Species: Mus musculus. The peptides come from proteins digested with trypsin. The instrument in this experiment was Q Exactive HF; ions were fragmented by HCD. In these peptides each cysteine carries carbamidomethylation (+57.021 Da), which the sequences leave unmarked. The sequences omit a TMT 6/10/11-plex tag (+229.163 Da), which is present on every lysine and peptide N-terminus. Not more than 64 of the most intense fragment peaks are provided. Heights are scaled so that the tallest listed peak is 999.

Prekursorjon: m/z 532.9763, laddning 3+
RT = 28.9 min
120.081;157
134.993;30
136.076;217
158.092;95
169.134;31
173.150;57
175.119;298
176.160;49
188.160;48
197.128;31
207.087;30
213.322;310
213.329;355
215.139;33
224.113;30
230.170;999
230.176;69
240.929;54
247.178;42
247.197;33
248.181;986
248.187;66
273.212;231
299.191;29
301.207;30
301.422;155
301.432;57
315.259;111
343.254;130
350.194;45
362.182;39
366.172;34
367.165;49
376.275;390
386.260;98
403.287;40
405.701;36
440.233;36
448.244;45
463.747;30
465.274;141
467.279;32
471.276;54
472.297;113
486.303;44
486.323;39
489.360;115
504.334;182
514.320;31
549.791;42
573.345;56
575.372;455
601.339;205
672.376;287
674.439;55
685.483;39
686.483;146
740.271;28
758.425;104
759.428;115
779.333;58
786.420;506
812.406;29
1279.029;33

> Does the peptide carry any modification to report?
No, none.

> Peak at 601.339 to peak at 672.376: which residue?
The step is 71.037; alanine (A) has residue mass 71.037 and matches it.

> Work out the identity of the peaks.
376.275 -> y1 +K | 504.334 -> y2 +Q | 575.372 -> y3 +A | 674.439 -> y4 +V | 343.254 -> b1 +I | 472.297 -> b2 +E | 601.339 -> b3 +E | 672.376 -> b4 +A | 786.420 -> b5 +N | 486.323 -> y2-H2O | 315.259 -> a1 | 573.345 -> a3 | 758.425 -> a5 | 230.170 -> intact tag

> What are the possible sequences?
IEEANHVAQK (0.99)

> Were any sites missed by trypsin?
No site was missed.

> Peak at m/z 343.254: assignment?
Peak at m/z 343.254, assigned b1: the first residue (I), charge 1+.

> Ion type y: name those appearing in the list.
y1, y2, y3 and y4.